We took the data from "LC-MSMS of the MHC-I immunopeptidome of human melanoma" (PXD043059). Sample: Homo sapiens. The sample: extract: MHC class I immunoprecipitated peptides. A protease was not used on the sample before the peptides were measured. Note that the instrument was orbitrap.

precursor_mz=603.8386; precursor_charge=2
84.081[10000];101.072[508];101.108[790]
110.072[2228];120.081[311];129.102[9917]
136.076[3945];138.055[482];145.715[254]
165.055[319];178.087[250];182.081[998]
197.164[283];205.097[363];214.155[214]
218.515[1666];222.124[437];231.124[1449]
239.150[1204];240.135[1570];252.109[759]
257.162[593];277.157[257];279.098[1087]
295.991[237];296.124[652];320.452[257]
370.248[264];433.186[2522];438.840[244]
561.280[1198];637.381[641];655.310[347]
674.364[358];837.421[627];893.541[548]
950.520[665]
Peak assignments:
182.081  y1
296.124  y2
433.186  y3
561.280  y4
674.364  y5
837.421  y6
950.520  y7
257.162  b2
370.248  b3
279.098  y2-NH3
239.150  b2-H2O
240.135  b2-NH3
893.541  b7-H2O
101.108  a1
84.081  immonium K-NH3
101.072  immonium Q
110.072  immonium H
136.076  immonium Y
Proposed peptides:
* KQLYIKHNY, 99%
Elemental formula: C57H87N15O14 | Theoretical neutral mass: 1205.6557 Da | Error: +5.8 ppm | Bonds covered: 7 of 8